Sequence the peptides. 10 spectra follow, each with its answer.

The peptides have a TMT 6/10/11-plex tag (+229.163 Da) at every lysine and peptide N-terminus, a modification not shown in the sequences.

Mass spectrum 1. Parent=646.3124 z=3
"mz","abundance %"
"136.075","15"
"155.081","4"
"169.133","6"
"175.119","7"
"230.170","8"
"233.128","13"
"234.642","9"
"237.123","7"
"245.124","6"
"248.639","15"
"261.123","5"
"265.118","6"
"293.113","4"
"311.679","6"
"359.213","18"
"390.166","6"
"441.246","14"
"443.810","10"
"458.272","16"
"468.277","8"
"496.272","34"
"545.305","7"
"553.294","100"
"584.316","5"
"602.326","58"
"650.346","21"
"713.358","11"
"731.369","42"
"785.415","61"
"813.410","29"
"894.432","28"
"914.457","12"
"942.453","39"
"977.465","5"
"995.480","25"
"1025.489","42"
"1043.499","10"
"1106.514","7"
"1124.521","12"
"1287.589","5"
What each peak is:
* 175.119 = y1 +R
* 458.272 = y4 +PVS
* 545.305 = y5 +S
* 602.326 = y6 +G
* 731.369 = y7 +E
* 894.432 = y8 +Y
* 995.480 = y9 +T
* 1124.521 = y10 +E
* 1287.589 = y11 +Y
* 359.213 = b1 +E
* 496.272 = b2 +H
* 248.639 = b2^2+
* 553.294 = b3 +G
* 650.346 = b4 +P
* 813.410 = b5 +Y
* 942.453 = b6 +E
* 1043.499 = b7 +T
* 245.124 = y2-17
* 441.246 = y4-17
* 584.316 = y6-18
* 713.358 = y7-18
* 977.465 = y9-18
* 1106.514 = y10-18
* 1025.489 = b7-18
* 468.277 = a2
* 785.415 = a5
* 914.457 = a6
* 155.081 = int. GP
* 233.128 = int. PY-28
* 237.123 = int. TY-28
* 261.123 = int. PY
* 265.118 = int. TY
* 293.113 = int. YE
* 390.166 = int. PYE
* 136.075 = Imm-Y
* 230.170 = cleaved tag
Assignment: EHGPYETYEGSPVSR (confidence 99%)
Formula: C82[13C]4H126N21[15N]O29
Backbone bonds with an ion: 12 of 14
Protein match: Ribonucleoside-diphosphate reductase (RRM1, A0A8C0RNZ0)
Location: 549-563

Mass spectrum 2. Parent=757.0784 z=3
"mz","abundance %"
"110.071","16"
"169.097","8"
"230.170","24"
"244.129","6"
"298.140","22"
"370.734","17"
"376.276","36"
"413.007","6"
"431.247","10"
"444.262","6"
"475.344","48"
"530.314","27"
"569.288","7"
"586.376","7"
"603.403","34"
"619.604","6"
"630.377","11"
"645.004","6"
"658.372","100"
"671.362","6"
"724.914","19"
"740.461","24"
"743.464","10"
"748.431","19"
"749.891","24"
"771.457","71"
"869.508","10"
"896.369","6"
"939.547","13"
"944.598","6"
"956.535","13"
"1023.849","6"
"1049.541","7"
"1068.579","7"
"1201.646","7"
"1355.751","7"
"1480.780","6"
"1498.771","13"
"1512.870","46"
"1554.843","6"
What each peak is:
* 376.276 = y1 +K
* 475.344 = y2 +V
* 603.403 = y3 +Q
* 740.461 = y4 +H
* 370.734 = y4^2+
* 869.508 = y5 +E
* 956.535 = y6 +S
* 1201.646 = y9 +SSA
* 1498.771 = y12 +PAE
* 749.891 = y12^2+
* 431.247 = b2 +NS
* 530.314 = b3 +V
* 658.372 = b4 +Q
* 771.457 = b5 +I
* 939.547 = b7 +PA
* 1068.579 = b8 +E
* 586.376 = y3-17
* 630.377 = a4
* 743.464 = a5
* 169.097 = int. PA
* 298.140 = int. PAE
* 110.071 = Imm-H
* 230.170 = cleaved tag
Assignment: NSVQIPAESSASEHQVK (confidence 99%)
Formula: C91[13C]8H163N25[15N]2O33
Backbone bonds with an ion: 12 of 16

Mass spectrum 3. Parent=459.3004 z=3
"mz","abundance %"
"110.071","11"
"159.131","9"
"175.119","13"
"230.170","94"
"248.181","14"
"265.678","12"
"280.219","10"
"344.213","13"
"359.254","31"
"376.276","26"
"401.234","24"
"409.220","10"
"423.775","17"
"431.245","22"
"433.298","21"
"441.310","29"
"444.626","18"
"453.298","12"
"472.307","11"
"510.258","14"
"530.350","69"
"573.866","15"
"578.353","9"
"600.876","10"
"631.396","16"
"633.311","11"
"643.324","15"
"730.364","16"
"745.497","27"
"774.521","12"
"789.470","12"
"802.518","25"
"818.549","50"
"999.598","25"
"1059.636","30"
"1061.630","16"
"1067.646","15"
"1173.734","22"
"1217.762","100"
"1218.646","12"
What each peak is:
* 376.276 = y1 +K
* 433.298 = y2 +G
* 530.350 = y3 +P
* 265.678 = y3^2+
* 631.396 = y4 +T
* 789.470 = y6 +GT
* 745.497 = b3 +KGT
* 423.775 = b4^2+ +T
* 472.307 = b5^2+ +P
* 359.254 = y1-17
* 453.298 = precursor-18^3+
* 230.170 = cleaved tag
Assignment: KGTTPGK (confidence 99%)
Formula: C53[13C]12H113N12[15N]3O16
Backbone bonds with an ion: 5 of 6

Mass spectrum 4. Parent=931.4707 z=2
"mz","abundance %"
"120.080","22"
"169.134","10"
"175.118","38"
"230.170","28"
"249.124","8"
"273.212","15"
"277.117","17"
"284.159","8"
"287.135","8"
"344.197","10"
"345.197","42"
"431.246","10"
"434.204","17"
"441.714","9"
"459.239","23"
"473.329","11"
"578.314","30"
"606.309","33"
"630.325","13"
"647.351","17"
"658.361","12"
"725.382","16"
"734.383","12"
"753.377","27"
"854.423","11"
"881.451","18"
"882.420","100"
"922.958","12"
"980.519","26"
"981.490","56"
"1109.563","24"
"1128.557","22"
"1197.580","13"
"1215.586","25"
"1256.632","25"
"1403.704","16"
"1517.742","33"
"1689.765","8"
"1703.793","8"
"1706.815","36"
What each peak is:
* 175.118 = y1 +R
* 647.351 = y5
* 734.383 = y6 +S
* 881.451 = y7 +F
* 980.519 = y8 +V
* 1109.563 = y9 +E
* 1256.632 = y10 +F
* 1403.704 = y11 +F
* 1517.742 = y12 +N
* 345.197 = b1 +D
* 459.239 = b2 +N
* 606.309 = b3 +F
* 753.377 = b4 +F
* 882.420 = b5 +E
* 981.490 = b6 +V
* 1128.557 = b7 +F
* 1215.586 = b8 +S
* 287.135 = y2-17
* 434.204 = y3-17
* 630.325 = y5-17
* 1197.580 = b8-18
* 431.246 = a2
* 578.314 = a3
* 725.382 = a4
* 854.423 = a5
* 922.958 = precursor-17^2+
* 249.124 = int. FE-28
* 277.117 = int. FE
* 284.159 = int. SPV
* 344.197 = int. PVF
* 120.080 = Imm-F
* 230.170 = cleaved tag
Assignment: DNFFEVFSPVFER (confidence 99%)
Formula: C86[13C]4H125N18[15N]O24
Backbone bonds with an ion: 9 of 12
Protein match: DnaJ homolog subfamily C member 2 (DNAJC2, A0A8C0YYQ8)
Location: 176-188

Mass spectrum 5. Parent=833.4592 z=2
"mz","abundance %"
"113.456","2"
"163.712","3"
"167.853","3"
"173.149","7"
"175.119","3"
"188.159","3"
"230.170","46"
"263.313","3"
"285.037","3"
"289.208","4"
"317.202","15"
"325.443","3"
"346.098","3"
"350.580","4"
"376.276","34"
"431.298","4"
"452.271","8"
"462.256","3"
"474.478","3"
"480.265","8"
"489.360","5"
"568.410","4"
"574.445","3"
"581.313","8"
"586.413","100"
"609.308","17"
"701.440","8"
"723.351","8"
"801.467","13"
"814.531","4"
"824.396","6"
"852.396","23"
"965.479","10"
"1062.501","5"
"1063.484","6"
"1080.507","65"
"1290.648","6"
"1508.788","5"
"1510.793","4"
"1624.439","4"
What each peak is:
* 376.276 = y1 +K
* 489.360 = y2 +L
* 586.413 = y3 +P
* 701.440 = y4 +D
* 814.531 = y5 +L
* 317.202 = b1 +S
* 480.265 = b2 +Y
* 609.308 = b3 +E
* 723.351 = b4 +N
* 852.396 = b5 +E
* 965.479 = b6 +L
* 1080.507 = b7 +D
* 1290.648 = b9 +PL
* 462.256 = b2-18
* 1062.501 = b7-18
* 1063.484 = b7-17
* 289.208 = a1
* 452.271 = a2
* 581.313 = a3
* 824.396 = a5
* 230.170 = cleaved tag
Assignment: SYENELDPLK (confidence 99%)
Formula: C69[13C]8H122N14[15N]2O24
Backbone bonds with an ion: 9 of 9
Protein match: DNA repair protein RAD50 (RAD50, A0A8C0Q7A8)
Location: 243-252

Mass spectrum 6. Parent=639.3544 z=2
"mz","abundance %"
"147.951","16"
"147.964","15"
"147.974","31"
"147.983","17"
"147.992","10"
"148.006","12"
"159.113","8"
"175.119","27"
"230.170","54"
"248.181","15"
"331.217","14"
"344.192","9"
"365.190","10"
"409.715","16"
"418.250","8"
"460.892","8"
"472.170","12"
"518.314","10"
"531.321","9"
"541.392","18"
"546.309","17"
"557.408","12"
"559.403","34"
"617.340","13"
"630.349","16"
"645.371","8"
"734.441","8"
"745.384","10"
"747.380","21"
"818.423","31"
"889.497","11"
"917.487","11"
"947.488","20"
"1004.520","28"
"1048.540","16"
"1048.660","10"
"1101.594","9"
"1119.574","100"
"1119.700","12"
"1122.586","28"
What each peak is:
* 175.119 = y1 +R
* 531.321 = y5
* 645.371 = y6 +N
* 947.488 = y9 +SQS
* 331.217 = b1 +T
* 418.250 = b2 +S
* 546.309 = b3 +Q
* 747.380 = b5 +SN
* 818.423 = b6 +A
* 917.487 = b7 +V
* 1004.520 = b8 +S
* 344.192 = y3-17
* 518.314 = a3
* 889.497 = a7
* 630.349 = precursor-18^2+
* 230.170 = cleaved tag
Assignment: TSQSNAVSVR (confidence 99%)
Formula: C49[13C]4H93N16[15N]O19
Backbone bonds with an ion: 9 of 9
Protein match: Treacle ribosome biosis factor 1 (TCOF1, A0A8C0M5L2)
Location: 758-767

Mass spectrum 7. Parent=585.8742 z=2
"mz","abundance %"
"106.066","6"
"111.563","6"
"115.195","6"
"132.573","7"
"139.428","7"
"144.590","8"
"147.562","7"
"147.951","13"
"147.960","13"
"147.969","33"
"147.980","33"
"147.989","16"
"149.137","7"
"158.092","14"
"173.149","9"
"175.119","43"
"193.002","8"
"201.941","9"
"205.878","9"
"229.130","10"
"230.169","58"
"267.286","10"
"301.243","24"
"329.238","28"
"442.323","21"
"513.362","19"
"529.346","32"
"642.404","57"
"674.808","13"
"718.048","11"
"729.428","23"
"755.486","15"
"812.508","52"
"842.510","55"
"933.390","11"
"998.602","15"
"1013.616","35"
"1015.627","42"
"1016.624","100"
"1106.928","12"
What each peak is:
* 175.119 = y1 +R
* 529.346 = y5
* 729.428 = y7 +AE
* 842.510 = y8 +L
* 329.238 = b1 +V
* 442.323 = b2 +L
* 513.362 = b3 +A
* 642.404 = b4 +E
* 755.486 = b5 +L
* 812.508 = b6 +G
* 158.092 = y1-17
* 229.130 = y2-17
* 301.243 = a1
* 230.169 = cleaved tag
Assignment: VLAELGLAR (confidence 99%)
Formula: C50[13C]4H96N13[15N]O14
Backbone bonds with an ion: 7 of 8

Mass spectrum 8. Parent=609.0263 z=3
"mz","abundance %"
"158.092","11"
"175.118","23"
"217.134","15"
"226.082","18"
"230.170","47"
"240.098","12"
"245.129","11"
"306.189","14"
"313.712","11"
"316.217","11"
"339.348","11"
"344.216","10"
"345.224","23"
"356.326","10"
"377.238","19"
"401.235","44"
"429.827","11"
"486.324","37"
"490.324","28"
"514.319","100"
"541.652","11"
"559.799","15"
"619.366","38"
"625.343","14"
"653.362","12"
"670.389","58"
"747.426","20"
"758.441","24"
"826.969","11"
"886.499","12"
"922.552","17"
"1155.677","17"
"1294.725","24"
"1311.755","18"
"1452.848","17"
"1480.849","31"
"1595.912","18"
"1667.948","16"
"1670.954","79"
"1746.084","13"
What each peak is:
* 175.118 = y1 +R
* 345.224 = y3 +LG
* 670.389 = y6 +PVE
* 1311.755 = y11
* 344.216 = b1 +N
* 401.235 = b2 +G
* 514.319 = b3 +I
* 758.441 = b5 +PF
* 886.499 = b6 +Q
* 1155.677 = b8 +LR
* 1480.849 = b11 +PVE
* 158.092 = y1-17
* 653.362 = y6-17
* 922.552 = y8-17
* 1294.725 = y11-17
* 316.217 = a1
* 486.324 = a3
* 1452.848 = a11
* 217.134 = int. PF-28
* 245.129 = int. PF
* 230.170 = cleaved tag
Assignment: NGIPFQLRPVELGR (confidence 99%)
Formula: C80[13C]4H138N23[15N]O21
Backbone bonds with an ion: 8 of 13

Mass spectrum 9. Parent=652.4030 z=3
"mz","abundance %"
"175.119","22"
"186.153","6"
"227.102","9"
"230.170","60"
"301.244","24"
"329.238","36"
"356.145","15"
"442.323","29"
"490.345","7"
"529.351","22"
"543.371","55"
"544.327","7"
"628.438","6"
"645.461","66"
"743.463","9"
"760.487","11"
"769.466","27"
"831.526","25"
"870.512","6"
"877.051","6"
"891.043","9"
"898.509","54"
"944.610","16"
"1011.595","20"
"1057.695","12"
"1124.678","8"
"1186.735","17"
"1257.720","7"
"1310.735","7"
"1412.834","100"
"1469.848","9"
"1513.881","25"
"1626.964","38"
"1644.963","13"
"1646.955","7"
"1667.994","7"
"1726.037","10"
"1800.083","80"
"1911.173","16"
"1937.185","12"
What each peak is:
* 175.119 = y1 +R
* 645.461 = y3 +KL
* 760.487 = y4 +D
* 831.526 = y5 +A
* 944.610 = y6 +L
* 1057.695 = y7 +L
* 529.351 = y7^2+
* 1186.735 = y8 +E
* 1412.834 = y10 +PE
* 1513.881 = y11 +T
* 1626.964 = y12 +L
* 329.238 = b1 +V
* 442.323 = b2 +L
* 543.371 = b3 +T
* 769.466 = b5 +PE
* 898.509 = b6 +E
* 1011.595 = b7 +L
* 1124.678 = b8 +L
* 1310.735 = b10 +AD
* 1667.994 = b11 +K
* 891.043 = b12^2+ +L
* 628.438 = y3-17
* 743.463 = y4-17
* 301.244 = a1
* 870.512 = a6
* 227.102 = int. PE
* 356.145 = int. PEE
* 544.327 = int. ADK
* 230.170 = cleaved tag
Assignment: VLTPEELLADKLR (confidence 99%)
Formula: C83[13C]8H157N19[15N]2O25
Backbone bonds with an ion: 11 of 12
Protein match: Eukaryotic translation initiation factor 3 subunit J (EIF3J, A0A8C0NGL3)
Location: 108-120

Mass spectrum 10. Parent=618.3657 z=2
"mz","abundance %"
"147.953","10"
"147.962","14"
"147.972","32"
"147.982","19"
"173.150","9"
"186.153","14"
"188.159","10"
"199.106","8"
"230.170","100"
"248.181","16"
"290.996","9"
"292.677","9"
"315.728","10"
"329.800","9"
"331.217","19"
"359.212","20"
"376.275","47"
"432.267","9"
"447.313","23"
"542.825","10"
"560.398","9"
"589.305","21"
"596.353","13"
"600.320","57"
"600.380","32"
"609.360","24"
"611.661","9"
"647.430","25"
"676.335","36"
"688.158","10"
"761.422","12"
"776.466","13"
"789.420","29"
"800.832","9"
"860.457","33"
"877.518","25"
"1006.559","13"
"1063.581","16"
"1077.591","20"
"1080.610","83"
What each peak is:
* 376.275 = y1 +K
* 447.313 = y2 +A
* 560.398 = y3 +L
* 647.430 = y4 +S
* 776.466 = y5 +E
* 877.518 = y6 +T
* 359.212 = b1 +E
* 589.305 = b3 +TE
* 676.335 = b4 +S
* 789.420 = b5 +L
* 860.457 = b6 +A
* 331.217 = a1
* 432.267 = a2
* 761.422 = a5
* 609.360 = precursor-18^2+
* 230.170 = cleaved tag
Assignment: ETESLAK (confidence 99%)
Formula: C48[13C]8H96N10[15N]2O18
Backbone bonds with an ion: 6 of 6

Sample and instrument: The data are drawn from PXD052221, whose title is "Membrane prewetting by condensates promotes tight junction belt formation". The specimen is from Canis lupus familiaris. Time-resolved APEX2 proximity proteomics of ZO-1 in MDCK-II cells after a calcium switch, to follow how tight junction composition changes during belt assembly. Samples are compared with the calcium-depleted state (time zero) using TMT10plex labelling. APEX2 biotin-phenol labelling, SP3 digestion with trypsin, TMT10plex labelling, high-pH fractionation into 6 fractions, nanoLC on Orbitrap Fusion Lumos, data-dependent acquisition. Enzyme used for proteolysis: trypsin. The experiment used Orbitrap Fusion Lumos as its mass spectrometer.